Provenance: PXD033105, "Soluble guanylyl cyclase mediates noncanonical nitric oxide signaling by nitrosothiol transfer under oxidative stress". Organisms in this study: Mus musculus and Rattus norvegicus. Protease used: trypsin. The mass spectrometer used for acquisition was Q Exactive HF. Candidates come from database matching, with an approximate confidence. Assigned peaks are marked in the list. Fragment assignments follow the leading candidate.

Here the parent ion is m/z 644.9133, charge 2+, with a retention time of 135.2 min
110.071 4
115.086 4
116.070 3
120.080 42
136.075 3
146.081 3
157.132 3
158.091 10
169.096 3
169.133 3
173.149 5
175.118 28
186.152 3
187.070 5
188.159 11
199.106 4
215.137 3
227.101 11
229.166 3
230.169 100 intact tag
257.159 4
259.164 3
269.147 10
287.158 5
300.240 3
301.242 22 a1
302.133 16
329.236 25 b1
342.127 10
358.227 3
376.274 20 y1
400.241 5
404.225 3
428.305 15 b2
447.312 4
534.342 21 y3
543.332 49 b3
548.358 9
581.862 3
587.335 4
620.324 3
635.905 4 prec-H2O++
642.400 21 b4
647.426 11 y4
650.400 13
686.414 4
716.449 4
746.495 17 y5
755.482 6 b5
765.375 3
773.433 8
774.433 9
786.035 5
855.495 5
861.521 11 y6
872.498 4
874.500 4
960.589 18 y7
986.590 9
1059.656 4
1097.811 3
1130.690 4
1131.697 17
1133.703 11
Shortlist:
* [+229.1629]-VVDVIGTK[+229.1629]	0.99
Error: -3.7 ppm
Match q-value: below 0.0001